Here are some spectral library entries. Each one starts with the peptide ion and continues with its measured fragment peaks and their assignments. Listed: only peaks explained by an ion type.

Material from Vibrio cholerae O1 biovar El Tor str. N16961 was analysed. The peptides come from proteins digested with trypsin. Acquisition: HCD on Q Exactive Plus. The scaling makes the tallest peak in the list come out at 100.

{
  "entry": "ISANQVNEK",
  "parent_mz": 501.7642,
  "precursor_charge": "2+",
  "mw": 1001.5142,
  "data": [[101.07, 11, "imm Q"], [102.05, 14, "imm E"], [129.10, 54, "y1-H2O+"], [130.09, 9, "y1-NH3+"], [147.11, 16, "y1+"], [173.13, 45, "a2+"], [183.11, 17, "b2-H2O+"], [201.12, 37, "b2+"], [254.15, 27, "b3-H2O+"], [272.16, 12, "b3+"], [372.19, 8, "y3-H2O+"], [390.20, 37, "y3+"], [401.18, 9, "internal-SANQ"], [489.27, 18, "y4+"], [617.32, 12, "y5+"], [731.37, 39, "y6+"], [802.40, 70, "y7+"], [872.42, 16, "y8-NH3+"], [889.43, 100, "y8+"]]
}
Match probability: 0.98

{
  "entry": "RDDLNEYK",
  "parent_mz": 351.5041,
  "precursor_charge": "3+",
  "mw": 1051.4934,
  "data": [[102.05, 3, "imm E"], [129.10, 75, "y1-H2O+"], [130.09, 67, "y1-NH3+"], [136.08, 15, "imm Y"], [147.11, 83, "y1+"], [242.11, 29, "b4-NH3++"], [272.13, 18, "b2+"], [310.17, 17, "y2+"], [387.16, 100, "b3+"], [421.21, 14, "y3-H2O+"], [500.24, 11, "b4+"], [536.23, 19, "y4-NH3+"], [553.26, 11, "y4+"]]
}
Match probability: 0.99

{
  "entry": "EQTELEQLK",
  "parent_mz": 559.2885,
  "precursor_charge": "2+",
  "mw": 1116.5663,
  "data": [[101.07, 20, "imm Q"], [102.05, 35, "a1+"], [129.10, 65, "y1-H2O+"], [130.09, 38, "y1-NH3+"], [147.11, 67, "y1+"], [203.10, 11, "internal-TE-CO"], [213.09, 17, "internal-TE-H2O"], [215.14, 15, "internal-EL-CO"], [231.10, 19, "internal-TE"], [240.10, 81, "b2-H2O+"], [241.08, 10, "b2-NH3+"], [243.13, 13, "internal-EL"], [258.11, 26, "b2+"], [260.20, 28, "y2+"], [341.14, 33, "b3-H2O+"], [370.24, 11, "y3-H2O+"], [371.23, 16, "y3-NH3+"], [388.25, 21, "y3+"], [470.19, 15, "b4-H2O+"], [473.22, 10, "internal-TELE"], [499.29, 22, "y4-H2O+"], [517.30, 61, "y4+"], [601.28, 11, "b5+"], [630.38, 100, "y5+"], [741.41, 22, "y6-H2O+"], [759.42, 50, "y6+"], [860.47, 99, "y7+"]]
}
Match probability: 0.99